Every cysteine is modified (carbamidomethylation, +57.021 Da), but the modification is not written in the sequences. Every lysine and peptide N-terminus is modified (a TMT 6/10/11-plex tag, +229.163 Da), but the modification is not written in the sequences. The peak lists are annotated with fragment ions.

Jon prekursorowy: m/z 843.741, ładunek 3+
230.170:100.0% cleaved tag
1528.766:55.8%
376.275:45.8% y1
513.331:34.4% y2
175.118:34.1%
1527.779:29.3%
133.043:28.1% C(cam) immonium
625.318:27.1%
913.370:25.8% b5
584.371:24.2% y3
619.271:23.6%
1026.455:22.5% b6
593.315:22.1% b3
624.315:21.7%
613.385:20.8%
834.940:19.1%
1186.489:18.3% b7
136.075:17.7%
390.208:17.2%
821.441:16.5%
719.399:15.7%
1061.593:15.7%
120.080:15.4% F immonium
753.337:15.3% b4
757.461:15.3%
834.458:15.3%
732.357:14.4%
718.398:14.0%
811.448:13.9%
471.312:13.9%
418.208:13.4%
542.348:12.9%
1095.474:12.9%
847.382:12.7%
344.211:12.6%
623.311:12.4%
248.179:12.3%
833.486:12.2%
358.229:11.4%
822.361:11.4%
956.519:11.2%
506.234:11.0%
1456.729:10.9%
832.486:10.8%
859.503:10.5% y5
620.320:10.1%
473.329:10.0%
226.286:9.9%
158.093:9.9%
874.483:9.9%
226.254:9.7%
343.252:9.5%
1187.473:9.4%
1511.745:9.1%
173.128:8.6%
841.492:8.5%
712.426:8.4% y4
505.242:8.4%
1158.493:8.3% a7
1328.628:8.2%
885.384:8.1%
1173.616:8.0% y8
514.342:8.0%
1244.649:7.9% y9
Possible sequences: {"FTDCCLCVAGQEFQAHK": "99%"}
Modifications: only the fixed ones; Calculated mass: 2528.2016 Da; Intensity explained: 36%; Species: Homo sapiens; Order not fixed by the main ion series: F1-D3, G10-E12

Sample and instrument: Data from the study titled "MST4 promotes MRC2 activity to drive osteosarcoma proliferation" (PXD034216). Material from Homo sapiens was analysed. Recorded for this sample: strain: SaOS-2; material: osteosarcoma cells; tmt mix: MST4 overexpression and empty vector control, three replicates each. Cleaved with trypsin. Mass spectrometer: Orbitrap Fusion. Fragmentation method: HCD.